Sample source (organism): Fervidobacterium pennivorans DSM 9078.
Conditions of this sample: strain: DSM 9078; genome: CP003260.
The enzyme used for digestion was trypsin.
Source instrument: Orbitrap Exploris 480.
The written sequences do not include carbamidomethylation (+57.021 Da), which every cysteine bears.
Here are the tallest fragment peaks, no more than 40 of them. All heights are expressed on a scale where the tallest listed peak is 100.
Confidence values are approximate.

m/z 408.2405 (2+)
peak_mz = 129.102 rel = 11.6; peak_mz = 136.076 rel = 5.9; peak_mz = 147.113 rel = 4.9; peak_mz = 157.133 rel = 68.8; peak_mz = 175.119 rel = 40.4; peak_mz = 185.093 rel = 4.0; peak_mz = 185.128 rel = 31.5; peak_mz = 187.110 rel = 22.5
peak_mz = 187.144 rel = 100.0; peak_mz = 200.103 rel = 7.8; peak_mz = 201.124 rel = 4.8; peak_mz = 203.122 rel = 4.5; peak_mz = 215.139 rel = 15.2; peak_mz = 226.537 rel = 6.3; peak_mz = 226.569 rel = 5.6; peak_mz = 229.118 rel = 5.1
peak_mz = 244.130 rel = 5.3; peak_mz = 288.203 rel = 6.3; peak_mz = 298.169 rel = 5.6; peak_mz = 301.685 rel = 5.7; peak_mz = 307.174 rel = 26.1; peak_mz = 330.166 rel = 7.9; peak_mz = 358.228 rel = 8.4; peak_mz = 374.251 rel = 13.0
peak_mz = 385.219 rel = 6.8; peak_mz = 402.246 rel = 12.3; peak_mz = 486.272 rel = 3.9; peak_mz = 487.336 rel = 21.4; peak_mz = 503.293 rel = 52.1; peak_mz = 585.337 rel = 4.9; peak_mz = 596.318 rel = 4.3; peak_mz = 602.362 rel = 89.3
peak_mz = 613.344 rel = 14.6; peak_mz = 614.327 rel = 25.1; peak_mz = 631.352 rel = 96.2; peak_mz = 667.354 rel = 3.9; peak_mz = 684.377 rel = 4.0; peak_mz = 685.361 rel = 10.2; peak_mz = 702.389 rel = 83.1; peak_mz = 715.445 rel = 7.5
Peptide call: LAQTNLR
Match probability: 0.99
Also possible: none close
PTMs: none; Chemical formula: C34H62N12O11; Mass error: +0.4 ppm; Share of listed intensity explained: 57%; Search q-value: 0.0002; Protein: Membrane protease subunit, stomatin/prohibitin (Ferpe_0943, H9UC10); Protein positions: 110-116; Organism: Fervidobacterium pennivorans; Measured neutral mass: 814.466 Da
Assigned peaks:
y5: 631.35
y6: 702.39
a2: 157.13
y4: 503.29
y1: 175.12
b2: 185.13
y5-H2O++: 307.17
y5-NH3: 614.33
y5-H2O: 613.34
y3: 402.25
y6-NH3: 685.36
internal AQ: 200.10
y3-NH3: 385.22
y2: 288.20
y6-H2O: 684.38
y4-NH3: 486.27
Likely co-fragmented peptide: TLDIAKR (2+, m/z 408.75): b2 215.14, b3 330.17, y3 374.25, y4 487.34, y5 602.36, y6 715.45